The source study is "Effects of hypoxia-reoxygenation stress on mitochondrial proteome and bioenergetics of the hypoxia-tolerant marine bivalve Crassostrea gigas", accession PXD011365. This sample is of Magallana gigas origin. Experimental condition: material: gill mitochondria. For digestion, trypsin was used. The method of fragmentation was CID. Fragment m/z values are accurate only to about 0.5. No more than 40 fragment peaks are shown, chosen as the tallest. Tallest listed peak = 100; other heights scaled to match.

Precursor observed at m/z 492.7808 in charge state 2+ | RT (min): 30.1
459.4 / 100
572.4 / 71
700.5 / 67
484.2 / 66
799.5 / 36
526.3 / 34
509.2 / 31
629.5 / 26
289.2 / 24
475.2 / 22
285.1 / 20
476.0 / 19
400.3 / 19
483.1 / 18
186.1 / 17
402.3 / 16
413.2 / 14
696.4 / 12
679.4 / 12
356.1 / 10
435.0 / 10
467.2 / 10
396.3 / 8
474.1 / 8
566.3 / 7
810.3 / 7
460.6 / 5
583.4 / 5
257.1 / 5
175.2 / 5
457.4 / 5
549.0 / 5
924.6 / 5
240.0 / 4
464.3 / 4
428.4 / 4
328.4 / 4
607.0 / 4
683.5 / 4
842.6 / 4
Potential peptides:
  ANVQLGLNR	strong, 90%
PTMs: none
Formula: C41H73N15O13
Precursor mass error: -4.2 ppm
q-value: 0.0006
Order not fixed by the main ion series: none
Peaks accounted for:
459.4 / 100 [y4]
572.4 / 71 [y5]
700.5 / 67 [y6]
484.2 / 66 [parent-H2O(2+)]
799.5 / 36 [y7]
526.3 / 34 [b5]
509.2 / 31 [?]
629.5 / 26 [?]
289.2 / 24 [y2]
475.2 / 22 [?]
285.1 / 20 [b3]
476.0 / 19 [?]
400.3 / 19 [y7(2+)]
483.1 / 18 [?]
186.1 / 17 [b2]
402.3 / 16 [y3]
413.2 / 14 [b4]
696.4 / 12 [b7]
679.4 / 12 [b7-NH3]
356.1 / 10 [?]
435.0 / 10 [?]
467.2 / 10 [?]
396.3 / 8 [b4-NH3]
474.1 / 8 [?]
566.3 / 7 [b6-NH3]
810.3 / 7 [?]
460.6 / 5 [?]
583.4 / 5 [b6]
257.1 / 5 [a3]
175.2 / 5 [y1]
457.4 / 5 [y8(2+)]
549.0 / 5 [?]
924.6 / 5 [?]
240.0 / 4 [?]
464.3 / 4 [?]
428.4 / 4 [?]
328.4 / 4 [?]
607.0 / 4 [?]
683.5 / 4 [y6-NH3]
842.6 / 4 [?]